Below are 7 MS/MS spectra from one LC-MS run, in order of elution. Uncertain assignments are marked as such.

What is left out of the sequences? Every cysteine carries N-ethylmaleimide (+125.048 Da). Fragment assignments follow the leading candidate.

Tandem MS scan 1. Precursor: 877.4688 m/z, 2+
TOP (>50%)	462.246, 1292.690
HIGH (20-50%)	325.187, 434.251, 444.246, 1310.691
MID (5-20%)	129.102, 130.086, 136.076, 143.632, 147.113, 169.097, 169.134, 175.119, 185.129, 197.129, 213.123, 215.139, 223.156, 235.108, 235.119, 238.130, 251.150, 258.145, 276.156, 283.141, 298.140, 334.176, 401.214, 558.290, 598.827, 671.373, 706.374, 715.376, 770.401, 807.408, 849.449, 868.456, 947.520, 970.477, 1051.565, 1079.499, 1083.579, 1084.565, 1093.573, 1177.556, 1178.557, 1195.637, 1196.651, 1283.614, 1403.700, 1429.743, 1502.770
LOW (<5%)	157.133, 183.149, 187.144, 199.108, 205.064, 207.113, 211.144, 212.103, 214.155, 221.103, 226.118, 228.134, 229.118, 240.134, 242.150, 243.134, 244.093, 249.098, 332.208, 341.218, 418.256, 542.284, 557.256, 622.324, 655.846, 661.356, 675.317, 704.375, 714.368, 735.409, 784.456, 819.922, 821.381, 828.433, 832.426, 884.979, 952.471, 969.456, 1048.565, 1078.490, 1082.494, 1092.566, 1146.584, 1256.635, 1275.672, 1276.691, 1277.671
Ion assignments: [(147.11, "y_1+"), (276.16, "y_2+"), (444.25, "y_4+"), (558.29, "y_5+"), (671.37, "y_6+"), (784.46, "y_7+"), (947.52, "y_8+"), (1048.57, "y_9+"), (1195.64, "y_10+"), (1292.69, "y_11+"), (1429.74, "y_12+"), (715.38, "y_12++"), (197.13, "b_2+"), (325.19, "b_3+"), (462.25, "b_4+"), (706.37, "b_6+"), (807.41, "b_7+"), (970.48, "b_8+"), (542.28, "b_9++"), (1196.65, "b_10+"), (598.83, "b_10++"), (1310.69, "b_11+"), (655.85, "b_11++"), (704.38, "b_12++"), (129.10, "y_1-H2O+"), (130.09, "y_1-NH3+"), (258.15, "y_2-H2O+"), (1275.67, "y_11-NH3+"), (770.40, "y_13-H2O++"), (952.47, "b_8-H2O+"), (169.13, "a_2+"), (434.25, "a_4+"), (868.46, "parent-H2O++"), (169.10, "PA internal"), (212.10, "NP internal"), (228.13, "LN internal"), (235.12, "HP internal"), (283.14, "NPA internal"), (298.14, "PAE internal"), (341.22, "ILN internal"), (622.32, "PFTYI internal"), (735.41, "PFTYIL internal"), (136.08, "Imm-Y")]
Putative peptide: [+26.0157]-VAQHPFTYILNPAEK
Est. probability: 85%
Alternatives: other 15%
Precursor error: +1.8 ppm | Matched intensity: 66% | Bonds covered: 13 of 14 | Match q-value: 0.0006 | From protein: Tripeptidyl-peptidase 2 (TppII, Q9V6K1) | Measured neutral mass: 1752.923 Da

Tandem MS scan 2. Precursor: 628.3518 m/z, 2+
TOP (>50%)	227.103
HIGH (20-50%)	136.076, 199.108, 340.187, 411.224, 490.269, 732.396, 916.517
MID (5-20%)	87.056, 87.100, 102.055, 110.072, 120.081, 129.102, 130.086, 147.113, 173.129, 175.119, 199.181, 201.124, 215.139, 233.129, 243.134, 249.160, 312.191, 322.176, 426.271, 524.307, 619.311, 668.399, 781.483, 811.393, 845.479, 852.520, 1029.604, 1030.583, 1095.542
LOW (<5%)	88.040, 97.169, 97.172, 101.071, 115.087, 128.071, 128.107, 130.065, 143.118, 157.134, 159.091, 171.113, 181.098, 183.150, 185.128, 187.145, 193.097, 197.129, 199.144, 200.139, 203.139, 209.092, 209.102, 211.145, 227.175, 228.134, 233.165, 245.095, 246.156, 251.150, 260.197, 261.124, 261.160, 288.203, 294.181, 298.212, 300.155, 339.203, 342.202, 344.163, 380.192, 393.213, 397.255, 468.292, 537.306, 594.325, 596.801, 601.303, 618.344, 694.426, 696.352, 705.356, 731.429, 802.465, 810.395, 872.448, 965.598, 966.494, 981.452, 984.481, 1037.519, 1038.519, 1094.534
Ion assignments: [(147.11, "y_1+"), (393.21, "y_3+"), (490.27, "y_4+"), (619.31, "y_5+"), (732.40, "y_6+"), (845.48, "y_7+"), (916.52, "y_8+"), (1029.60, "y_9+"), (227.10, "b_2+"), (340.19, "b_3+"), (411.22, "b_4+"), (524.31, "b_5+"), (129.10, "y_1-H2O+"), (130.09, "y_1-NH3+"), (426.27, "y_4-CH4SO+"), (601.30, "y_5-H2O+"), (668.40, "y_6-CH4SO+"), (781.48, "y_7-CH4SO+"), (852.52, "y_8-CH4SO+"), (965.60, "y_9-CH4SO+"), (209.09, "b_2-H2O+"), (322.18, "b_3-H2O+"), (128.07, "a_1+"), (199.11, "a_2+"), (312.19, "a_3+"), (157.13, "AI-CO internal"), (185.13, "AI internal"), (199.18, "LL-CO internal"), (215.14, "LE-CO internal"), (227.18, "LL internal"), (243.13, "LE internal"), (245.10, "PM[+15.9949] internal"), (298.21, "IAL internal"), (344.16, "PM[+15.9949]V internal"), (102.06, "Imm-E")]
Putative peptide: [+26.0157]-EAIALLEPM[+15.9949]VK
Est. probability: 90%
Precursor error: -0.2 ppm | Matched intensity: 64% | Bonds covered: 8 of 10 | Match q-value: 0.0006 | From protein: 26S proteasome non-ATPase regulatory subunit 1 (Rpn2, Q9V3P6) | Measured neutral mass: 1254.689 Da

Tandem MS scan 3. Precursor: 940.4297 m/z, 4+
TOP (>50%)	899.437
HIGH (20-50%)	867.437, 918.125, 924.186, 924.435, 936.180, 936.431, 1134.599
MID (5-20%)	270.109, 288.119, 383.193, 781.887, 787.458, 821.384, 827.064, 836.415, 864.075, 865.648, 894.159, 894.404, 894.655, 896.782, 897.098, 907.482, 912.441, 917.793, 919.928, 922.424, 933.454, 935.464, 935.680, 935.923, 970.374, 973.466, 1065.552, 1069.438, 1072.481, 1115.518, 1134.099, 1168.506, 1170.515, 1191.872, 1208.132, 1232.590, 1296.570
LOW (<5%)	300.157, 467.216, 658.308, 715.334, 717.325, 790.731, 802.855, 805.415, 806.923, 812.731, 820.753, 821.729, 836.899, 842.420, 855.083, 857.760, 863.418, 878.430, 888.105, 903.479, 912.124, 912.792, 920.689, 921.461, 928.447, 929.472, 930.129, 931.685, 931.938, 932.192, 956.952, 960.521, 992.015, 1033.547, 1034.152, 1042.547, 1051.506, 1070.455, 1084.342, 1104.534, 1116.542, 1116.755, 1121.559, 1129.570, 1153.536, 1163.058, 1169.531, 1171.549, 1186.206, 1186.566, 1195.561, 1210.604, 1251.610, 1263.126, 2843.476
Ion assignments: [(970.37, "y_6+"), (1069.44, "y_7+"), (1168.51, "y_8+"), (1296.57, "y_9+"), (717.33, "y_10++"), (802.86, "y_12++"), (857.76, "y_21+++"), (1034.15, "y_24+++"), (1072.48, "y_25+++"), (1153.54, "y_27+++"), (1191.87, "y_28+++"), (894.16, "y_28++++"), (922.42, "y_29++++"), (300.16, "b_3+"), (658.31, "b_6+"), (821.38, "b_13++"), (956.95, "b_16++"), (1163.06, "b_20++"), (864.08, "b_22+++"), (897.10, "b_23+++"), (930.13, "b_24+++"), (924.19, "parent-CH4SO++++"), (935.68, "parent-H2O++++"), (935.92, "parent-NH3++++"), (894.40, "y_28++++ M+1"), (894.66, "y_28++++ M+2"), (924.44, "parent-CH4SO++++ M+1"), (936.18, "parent-NH3++++ M+1"), (936.43, "parent-NH3++++ M+2")]
Putative peptide: ALDDKDCWDRLGQSALLQGNHQVVEM[+15.9949]CYQR picked at isotope +1
Est. probability: 50%
Alternatives: ALDDKDCWDRLGQSALLQ[+0.9840]GNHQVVEM[+15.9949]CYQR 30%; other 20%
Deamidation and a 13C precursor both add about 1 Da.
From protein: Coatomer subunit alpha (alphaCOP, O77285) | Measured neutral mass: 3757.690 Da (M+1 peak)

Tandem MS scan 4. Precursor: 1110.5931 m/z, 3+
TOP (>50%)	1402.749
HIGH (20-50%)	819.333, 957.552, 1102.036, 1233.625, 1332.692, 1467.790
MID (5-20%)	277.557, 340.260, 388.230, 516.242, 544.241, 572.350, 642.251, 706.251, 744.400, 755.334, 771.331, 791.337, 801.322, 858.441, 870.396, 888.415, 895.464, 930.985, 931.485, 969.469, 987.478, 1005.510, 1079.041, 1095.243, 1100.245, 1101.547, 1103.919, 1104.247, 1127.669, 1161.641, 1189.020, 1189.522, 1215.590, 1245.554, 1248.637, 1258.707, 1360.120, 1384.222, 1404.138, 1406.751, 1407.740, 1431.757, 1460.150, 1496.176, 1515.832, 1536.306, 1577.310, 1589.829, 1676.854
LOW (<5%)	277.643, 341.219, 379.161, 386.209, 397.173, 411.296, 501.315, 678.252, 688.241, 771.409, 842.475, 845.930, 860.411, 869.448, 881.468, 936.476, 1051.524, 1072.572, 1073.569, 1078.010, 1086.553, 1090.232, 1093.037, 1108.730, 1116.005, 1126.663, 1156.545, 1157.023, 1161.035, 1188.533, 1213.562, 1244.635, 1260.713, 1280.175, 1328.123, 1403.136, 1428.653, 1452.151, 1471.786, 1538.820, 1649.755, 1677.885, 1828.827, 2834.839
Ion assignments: [(842.48, "y_7+"), (1467.79, "y_13+"), (1538.82, "y_14+"), (1406.75, "y_26++"), (516.24, "b_4+"), (771.41, "b_6+"), (386.21, "b_6++"), (845.93, "b_15++"), (895.46, "b_16++"), (930.99, "b_17++"), (1407.74, "b_26++"), (1577.31, "b_29++"), (1103.92, "parent-H2O+++"), (1104.25, "parent-NH3+++"), (931.49, "b_17++ M+1")]
Putative peptide: TREEVRPGSPFISFSVAPNVSVELTNPIER picked at isotope +2
Est. probability: 75%
Alternatives: other 25%
Measured neutral mass: 3328.757 Da (M+2 peak)

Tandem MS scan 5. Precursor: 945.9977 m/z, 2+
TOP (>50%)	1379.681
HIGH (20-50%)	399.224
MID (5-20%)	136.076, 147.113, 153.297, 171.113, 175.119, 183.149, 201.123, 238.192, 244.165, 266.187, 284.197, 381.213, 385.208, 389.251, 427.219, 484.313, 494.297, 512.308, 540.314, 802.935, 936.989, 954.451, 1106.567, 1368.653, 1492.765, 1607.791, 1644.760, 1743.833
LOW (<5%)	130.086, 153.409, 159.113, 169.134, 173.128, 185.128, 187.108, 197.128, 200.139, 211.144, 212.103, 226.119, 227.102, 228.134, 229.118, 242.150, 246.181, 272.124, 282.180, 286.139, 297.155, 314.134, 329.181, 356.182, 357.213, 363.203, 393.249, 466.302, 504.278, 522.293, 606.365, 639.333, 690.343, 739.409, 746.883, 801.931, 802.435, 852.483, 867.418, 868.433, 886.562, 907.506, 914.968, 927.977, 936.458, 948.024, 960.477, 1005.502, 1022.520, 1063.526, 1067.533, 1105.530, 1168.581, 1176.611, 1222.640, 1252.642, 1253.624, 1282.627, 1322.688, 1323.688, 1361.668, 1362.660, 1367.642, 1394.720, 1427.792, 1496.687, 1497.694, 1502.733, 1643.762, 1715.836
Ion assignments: [(175.12, "y_1+"), (389.25, "y_3+"), (504.28, "y_4+"), (867.42, "y_7+"), (954.45, "y_8+"), (1067.53, "y_9+"), (1168.58, "y_10+"), (1282.63, "y_11+"), (1379.68, "y_12+"), (690.34, "y_12++"), (1492.77, "y_13+"), (746.88, "y_13++"), (1607.79, "y_14+"), (284.20, "b_2+"), (399.22, "b_3+"), (512.31, "b_4+"), (1502.73, "b_13+"), (1361.67, "y_12-H2O+"), (1362.66, "y_12-NH3+"), (266.19, "b_2-H2O+"), (381.21, "b_3-H2O+"), (494.30, "b_4-H2O+"), (484.31, "a_4+"), (936.99, "parent-H2O++"), (173.13, "LS-CO internal"), (183.15, "IP-CO internal"), (201.12, "LS internal"), (211.14, "IP internal"), (212.10, "PN internal"), (229.12, "DI internal"), (329.18, "NTL internal"), (357.21, "KDI internal")]
Putative peptide: [+42.0106]-IKDIPNTLSSFEDLTR
Est. probability: 85%
Alternatives: other 15%
Precursor error: +3.9 ppm | Matched intensity: 56% | Bonds covered: 11 of 15 | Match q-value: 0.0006 | From protein: Eukaryotic translation initiation factor 3 subunit C (eIF3c, A1ZAX1) | Measured neutral mass: 1889.981 Da

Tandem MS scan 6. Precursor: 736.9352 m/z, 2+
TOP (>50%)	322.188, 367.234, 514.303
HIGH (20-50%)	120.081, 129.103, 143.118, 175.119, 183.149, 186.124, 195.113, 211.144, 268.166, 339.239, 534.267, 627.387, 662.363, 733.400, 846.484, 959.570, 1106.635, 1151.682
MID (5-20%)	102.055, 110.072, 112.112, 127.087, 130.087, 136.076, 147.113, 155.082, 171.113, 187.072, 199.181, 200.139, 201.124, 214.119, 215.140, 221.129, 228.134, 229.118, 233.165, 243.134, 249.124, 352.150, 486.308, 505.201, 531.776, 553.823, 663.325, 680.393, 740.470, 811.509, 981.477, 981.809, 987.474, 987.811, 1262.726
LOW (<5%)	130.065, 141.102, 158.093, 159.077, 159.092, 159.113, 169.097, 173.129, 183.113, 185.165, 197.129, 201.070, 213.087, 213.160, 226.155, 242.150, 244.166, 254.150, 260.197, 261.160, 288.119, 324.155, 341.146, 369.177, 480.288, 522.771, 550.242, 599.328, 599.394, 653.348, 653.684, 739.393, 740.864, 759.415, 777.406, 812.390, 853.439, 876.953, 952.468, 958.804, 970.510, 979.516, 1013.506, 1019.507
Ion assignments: [(175.12, "y_1+"), (322.19, "y_2+"), (534.27, "y_4+"), (662.36, "y_5+"), (733.40, "y_6+"), (846.48, "y_7+"), (959.57, "y_8+"), (480.29, "y_8++"), (1106.64, "y_9+"), (553.82, "y_9++"), (1262.73, "y_11+"), (211.14, "b_2+"), (268.17, "b_3+"), (367.23, "b_4+"), (514.30, "b_5+"), (627.39, "b_6+"), (740.47, "b_7+"), (811.51, "b_8+"), (1151.68, "b_11+"), (158.09, "y_1-NH3+"), (112.11, "a_1+"), (183.15, "a_2+"), (339.24, "a_4+"), (486.31, "a_5+"), (599.39, "a_6+"), (200.14, "AK internal"), (213.09, "PD internal"), (226.16, "KP internal"), (228.13, "AGV internal"), (233.17, "FL-CO internal"), (261.16, "FL internal"), (120.08, "Imm-F")]
Putative peptide: [+26.0157]-LAGVFLLAKPDFR
Est. probability: 85%
Alternatives: other 15%
Precursor error: +0.5 ppm | Matched intensity: 62% | Bonds covered: 10 of 12 | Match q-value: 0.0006 | Measured neutral mass: 1471.856 Da

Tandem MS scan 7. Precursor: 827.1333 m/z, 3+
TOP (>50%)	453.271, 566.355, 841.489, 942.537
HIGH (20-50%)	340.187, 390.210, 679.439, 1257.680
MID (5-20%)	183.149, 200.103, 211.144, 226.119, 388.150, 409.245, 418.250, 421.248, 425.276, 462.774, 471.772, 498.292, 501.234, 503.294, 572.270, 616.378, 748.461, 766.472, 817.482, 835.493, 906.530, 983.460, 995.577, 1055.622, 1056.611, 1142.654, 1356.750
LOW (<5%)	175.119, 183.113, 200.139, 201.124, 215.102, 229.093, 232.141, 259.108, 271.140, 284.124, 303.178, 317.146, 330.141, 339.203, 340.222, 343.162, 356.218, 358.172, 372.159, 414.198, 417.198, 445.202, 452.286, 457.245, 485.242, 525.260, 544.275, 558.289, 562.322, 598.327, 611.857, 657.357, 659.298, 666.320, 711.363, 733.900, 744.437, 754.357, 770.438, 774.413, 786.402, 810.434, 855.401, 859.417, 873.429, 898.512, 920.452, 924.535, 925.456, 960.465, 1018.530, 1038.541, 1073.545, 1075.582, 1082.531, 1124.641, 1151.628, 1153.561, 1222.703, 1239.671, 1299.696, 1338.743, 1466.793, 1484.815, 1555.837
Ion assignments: [(175.12, "y_1+"), (232.14, "y_2+"), (303.18, "y_3+"), (390.21, "y_4+"), (503.29, "y_5+"), (616.38, "y_6+"), (744.44, "y_7+"), (841.49, "y_8+"), (421.25, "y_8++"), (942.54, "y_9+"), (471.77, "y_9++"), (1055.62, "y_10+"), (1142.65, "y_11+"), (1257.68, "y_12+"), (1356.75, "y_13+"), (1484.82, "y_14+"), (1555.84, "y_15+"), (211.14, "b_2+"), (340.19, "b_3+"), (453.27, "b_4+"), (566.36, "b_5+"), (679.44, "b_6+"), (766.47, "b_7+"), (924.54, "b_9+"), (995.58, "b_10+"), (1222.70, "b_12+"), (1124.64, "y_11-H2O+"), (1239.67, "y_12-H2O+"), (1338.74, "y_13-H2O+"), (1466.79, "y_14-H2O+"), (733.90, "y_14-H2O++"), (748.46, "b_7-H2O+"), (835.49, "b_8-H2O+"), (906.53, "b_9-H2O+"), (183.15, "a_2+"), (425.28, "a_4+"), (183.11, "LS-H2O internal"), (200.10, "AQ internal"), (201.12, "LS internal"), (215.10, "VD internal"), (226.12, "PQ internal"), (271.14, "AAQ internal"), (317.15, "SSAA internal"), (339.20, "PQL internal"), (343.16, "QVD internal"), (356.22, "EIL internal"), (358.17, "SAAQ internal"), (414.20, "AQVD internal"), (417.20, "DSLT internal"), (452.29, "PQLI internal")]
Putative peptide: [+26.0157]-IAEILLSSAAQVDSLTPQLISAGR
Est. probability: 90%
Precursor error: +3.5 ppm | Matched intensity: 79% | Bonds covered: 21 of 23 | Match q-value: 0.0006 | From protein: Vinculin (Vinc, O46037) | Measured neutral mass: 2478.378 Da

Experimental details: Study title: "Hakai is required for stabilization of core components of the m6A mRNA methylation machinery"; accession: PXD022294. Species of origin: Drosophila melanogaster. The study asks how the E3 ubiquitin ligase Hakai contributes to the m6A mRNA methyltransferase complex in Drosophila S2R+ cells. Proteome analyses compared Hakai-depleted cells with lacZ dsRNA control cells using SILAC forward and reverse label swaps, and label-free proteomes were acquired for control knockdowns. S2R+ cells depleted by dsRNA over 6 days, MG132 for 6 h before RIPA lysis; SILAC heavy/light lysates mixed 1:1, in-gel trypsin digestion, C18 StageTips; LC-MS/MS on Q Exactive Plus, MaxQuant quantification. Proteolysis: trypsin. Run on Q Exactive Plus, fragmented with HCD.